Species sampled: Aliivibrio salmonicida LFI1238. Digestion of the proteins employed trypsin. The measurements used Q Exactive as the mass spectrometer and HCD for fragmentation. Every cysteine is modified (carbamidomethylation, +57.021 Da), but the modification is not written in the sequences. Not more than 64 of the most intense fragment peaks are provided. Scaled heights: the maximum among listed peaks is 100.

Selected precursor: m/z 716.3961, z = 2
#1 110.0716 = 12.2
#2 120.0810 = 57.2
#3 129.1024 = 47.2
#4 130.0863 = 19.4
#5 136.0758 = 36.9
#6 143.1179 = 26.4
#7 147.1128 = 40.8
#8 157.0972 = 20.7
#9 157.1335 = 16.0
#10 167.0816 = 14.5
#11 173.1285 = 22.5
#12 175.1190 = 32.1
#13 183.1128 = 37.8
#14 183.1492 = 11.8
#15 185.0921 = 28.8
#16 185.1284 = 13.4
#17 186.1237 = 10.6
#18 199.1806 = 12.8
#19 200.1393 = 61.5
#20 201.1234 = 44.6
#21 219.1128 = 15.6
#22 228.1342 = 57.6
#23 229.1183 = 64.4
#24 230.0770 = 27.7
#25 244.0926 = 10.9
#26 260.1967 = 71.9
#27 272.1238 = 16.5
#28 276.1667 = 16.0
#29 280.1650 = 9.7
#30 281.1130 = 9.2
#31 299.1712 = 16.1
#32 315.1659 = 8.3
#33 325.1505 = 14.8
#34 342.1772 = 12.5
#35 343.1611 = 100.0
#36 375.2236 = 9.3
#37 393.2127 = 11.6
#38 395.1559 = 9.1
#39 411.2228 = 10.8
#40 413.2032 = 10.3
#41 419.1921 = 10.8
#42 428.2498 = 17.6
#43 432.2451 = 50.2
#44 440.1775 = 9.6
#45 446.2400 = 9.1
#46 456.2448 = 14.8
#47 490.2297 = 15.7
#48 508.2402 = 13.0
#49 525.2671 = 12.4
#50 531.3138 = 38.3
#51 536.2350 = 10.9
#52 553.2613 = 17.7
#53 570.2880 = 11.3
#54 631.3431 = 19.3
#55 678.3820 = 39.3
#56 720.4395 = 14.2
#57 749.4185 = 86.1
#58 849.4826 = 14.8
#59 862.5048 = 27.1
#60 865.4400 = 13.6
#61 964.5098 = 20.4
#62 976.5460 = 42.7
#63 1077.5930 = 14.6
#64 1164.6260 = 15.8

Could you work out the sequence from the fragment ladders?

The precursor appears at m/z 716.3961 with charge 2+; its neutral mass is 1430.778 Da.

The y ladder begins at 19.018 (water plus a proton) and is read from the C-terminus:
y1 147.1128: +128.0950 = K
y2 260.1967: +113.0839 = L/I
y3 375.2236: +115.0269 = D
y4 432.2451: +57.0215 = G
y5 531.3138: +99.0687 = V
y6 678.3820: +147.0682 = F
y7 749.4185: +71.0365 = A
y8 862.5048: +113.0863 = L/I
y9 976.5460: +114.0412 = N
From the end of the y ladder to the whole peptide (MH+): 455.24 = a stretch that the mass alone does not identify

b ions, from the N-terminus, starting at a proton (1.007):
b2 229.1183: +228.1110 = a gap that may be D + L/I, or E + V, or M + P (this step gives no order)
b3 343.1611: +114.0428 = N
b4 456.2448: +113.0837 = L/I
b5 570.2880: +114.0432 = N

Partial sequence: [228.1110 Da]NLNLAFVGDLK. I and L are not distinguished.

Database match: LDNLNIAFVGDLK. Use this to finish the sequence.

The gap of 228.1110 is LD, calculated 228.111.
Peptide mass: 1430.777 Da (calculated).

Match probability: 0.99
Explained peaks: 120.0810 imm(F), 129.1024 y1-H2O, 130.0863 y1-NH3, 147.1128 y1, 157.0972 int VG, 157.1335 int IA-CO, 185.1284 int IA, 200.1393 int NL-CO, 201.1234 a2, 219.1128 int AF, 228.1342 int NL, 229.1183 b2, 230.0770 int DN, 260.1967 y2, 272.1238 int VGD, 299.1712 int NIA, 315.1659 a3, 325.1505 b3-H2O, 342.1772 int NLN, 343.1611 b3, 375.2236 y3, 419.1921 int FVGD, 428.2498 a4, 432.2451 y4, 446.2400 int NIAF, 456.2448 b4, 531.3138 y5, 553.2613 b5-NH3, 570.2880 b5, 678.3820 y6, 749.4185 y7, 862.5048 y8, 976.5460 y9